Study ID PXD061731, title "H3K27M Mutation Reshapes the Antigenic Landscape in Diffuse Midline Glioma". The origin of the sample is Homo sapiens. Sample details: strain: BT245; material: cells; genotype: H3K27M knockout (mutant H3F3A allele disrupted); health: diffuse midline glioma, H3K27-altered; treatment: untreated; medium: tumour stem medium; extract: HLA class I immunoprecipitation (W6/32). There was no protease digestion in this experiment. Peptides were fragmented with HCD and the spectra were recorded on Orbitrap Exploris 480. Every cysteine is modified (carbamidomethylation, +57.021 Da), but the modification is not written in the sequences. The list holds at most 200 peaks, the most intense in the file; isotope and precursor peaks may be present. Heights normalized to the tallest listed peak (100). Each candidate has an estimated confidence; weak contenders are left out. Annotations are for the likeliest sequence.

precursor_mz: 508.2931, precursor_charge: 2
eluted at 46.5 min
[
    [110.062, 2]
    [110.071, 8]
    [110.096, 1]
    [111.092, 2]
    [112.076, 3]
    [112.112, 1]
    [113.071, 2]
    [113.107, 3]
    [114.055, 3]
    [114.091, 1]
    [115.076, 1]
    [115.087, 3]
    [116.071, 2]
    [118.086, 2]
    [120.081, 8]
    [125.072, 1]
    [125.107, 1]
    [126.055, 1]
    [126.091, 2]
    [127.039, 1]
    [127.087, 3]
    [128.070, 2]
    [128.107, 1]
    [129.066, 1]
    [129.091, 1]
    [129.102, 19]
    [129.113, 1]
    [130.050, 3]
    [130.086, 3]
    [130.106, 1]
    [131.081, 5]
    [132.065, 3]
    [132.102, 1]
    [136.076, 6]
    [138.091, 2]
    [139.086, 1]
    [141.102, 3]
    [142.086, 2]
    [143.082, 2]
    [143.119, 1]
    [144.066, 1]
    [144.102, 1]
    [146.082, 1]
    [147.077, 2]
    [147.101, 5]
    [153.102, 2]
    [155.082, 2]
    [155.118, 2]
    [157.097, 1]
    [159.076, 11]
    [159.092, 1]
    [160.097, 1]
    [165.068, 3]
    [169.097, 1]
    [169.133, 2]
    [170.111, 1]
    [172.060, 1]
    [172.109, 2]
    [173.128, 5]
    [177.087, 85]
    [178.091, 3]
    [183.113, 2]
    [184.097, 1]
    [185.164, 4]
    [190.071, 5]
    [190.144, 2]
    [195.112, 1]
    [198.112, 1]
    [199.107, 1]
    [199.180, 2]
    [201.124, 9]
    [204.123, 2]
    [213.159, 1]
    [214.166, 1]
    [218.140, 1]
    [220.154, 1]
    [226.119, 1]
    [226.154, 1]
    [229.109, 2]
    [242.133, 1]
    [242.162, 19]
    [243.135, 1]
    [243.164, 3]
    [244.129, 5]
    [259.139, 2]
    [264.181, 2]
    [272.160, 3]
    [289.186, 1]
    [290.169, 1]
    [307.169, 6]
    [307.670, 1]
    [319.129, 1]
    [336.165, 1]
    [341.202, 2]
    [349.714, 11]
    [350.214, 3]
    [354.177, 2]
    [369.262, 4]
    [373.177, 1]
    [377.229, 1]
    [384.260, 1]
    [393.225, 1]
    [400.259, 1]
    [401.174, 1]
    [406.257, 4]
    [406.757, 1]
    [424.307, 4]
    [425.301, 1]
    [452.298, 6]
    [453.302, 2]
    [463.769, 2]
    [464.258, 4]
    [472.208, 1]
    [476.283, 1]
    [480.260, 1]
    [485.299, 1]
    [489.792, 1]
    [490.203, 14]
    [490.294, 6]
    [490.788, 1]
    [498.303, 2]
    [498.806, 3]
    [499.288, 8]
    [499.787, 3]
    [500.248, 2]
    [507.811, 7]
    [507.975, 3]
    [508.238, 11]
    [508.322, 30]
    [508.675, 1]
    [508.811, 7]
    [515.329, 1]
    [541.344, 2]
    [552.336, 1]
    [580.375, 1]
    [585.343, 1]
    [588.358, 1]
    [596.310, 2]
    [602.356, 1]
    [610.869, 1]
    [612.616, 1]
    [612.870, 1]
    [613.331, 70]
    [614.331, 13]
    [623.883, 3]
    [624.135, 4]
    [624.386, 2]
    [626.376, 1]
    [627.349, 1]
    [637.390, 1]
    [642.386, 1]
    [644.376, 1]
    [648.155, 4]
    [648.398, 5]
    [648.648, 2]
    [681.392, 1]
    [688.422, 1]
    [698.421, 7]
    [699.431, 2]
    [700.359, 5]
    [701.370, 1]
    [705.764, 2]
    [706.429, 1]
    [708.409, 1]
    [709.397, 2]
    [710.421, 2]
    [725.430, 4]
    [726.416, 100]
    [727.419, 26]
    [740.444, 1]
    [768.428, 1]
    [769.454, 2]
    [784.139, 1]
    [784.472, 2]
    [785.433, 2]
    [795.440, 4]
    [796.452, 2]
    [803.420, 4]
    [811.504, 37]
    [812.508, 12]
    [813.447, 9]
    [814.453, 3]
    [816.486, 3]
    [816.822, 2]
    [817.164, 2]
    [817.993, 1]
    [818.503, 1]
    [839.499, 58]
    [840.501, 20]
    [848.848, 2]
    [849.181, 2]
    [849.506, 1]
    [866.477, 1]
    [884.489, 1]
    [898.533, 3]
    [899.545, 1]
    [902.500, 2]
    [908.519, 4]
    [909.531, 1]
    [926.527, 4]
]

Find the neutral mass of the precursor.
1014.572 Da, found by subtracting 1.00728 from the m/z and multiplying the difference by 2.

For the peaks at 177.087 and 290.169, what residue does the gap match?
A difference of 113.082 is observed; it matches leucine or isoleucine (L/I), residue mass 113.084.

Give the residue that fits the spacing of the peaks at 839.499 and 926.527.
Gap: 87.028 | Match: serine (S) | Residue mass: 87.032

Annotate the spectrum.
R immonium at 129.11, y2-H2O at 159.08, int. LS-CO at 173.13, y2 at 177.09, y2 isotope at 178.09, int. LS-H2O at 183.11, a2 at 185.16, int. LS at 201.12, b2 at 213.16, y3-H2O at 272.16, y3 at 290.17, b5²⁺ at 307.17, b5²⁺ isotope at 307.67, b3 at 369.26, b8²⁺ at 463.77, b4 at 498.30, precursor-H2O²⁺ at 499.29, precursor-H2O²⁺ isotope at 499.79, int. VRED at 500.25, b5-NH3 at 596.31, b5 at 613.33, b5 isotope at 614.33, a6 at 698.42, a6 isotope at 699.43, b6-H2O at 708.41, b6 at 726.42, b6 isotope at 727.42, y7 at 803.42, a7 at 811.50, a7 isotope at 812.51, b7 at 839.50, b7 isotope at 840.50, y8-H2O at 884.49, a8 at 898.53, y8 at 902.50, b8-H2O at 908.52, b8 at 926.53

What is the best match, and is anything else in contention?
1. IVREDLLSA (confident, 99%)

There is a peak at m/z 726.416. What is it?
The peak at m/z 726.416 is the ion b6, which here means the first 6 residues (IVREDL), charge 1+.

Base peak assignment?
For m/z 726.416, the assignment is b6: the first 6 residues (IVREDL), charge 1+.

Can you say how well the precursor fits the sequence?
The error is +0.7 ppm, given a calculated m/z of 508.2928.

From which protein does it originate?
Protein SCAF11 (SCAF11, Q99590), residues 137 to 145.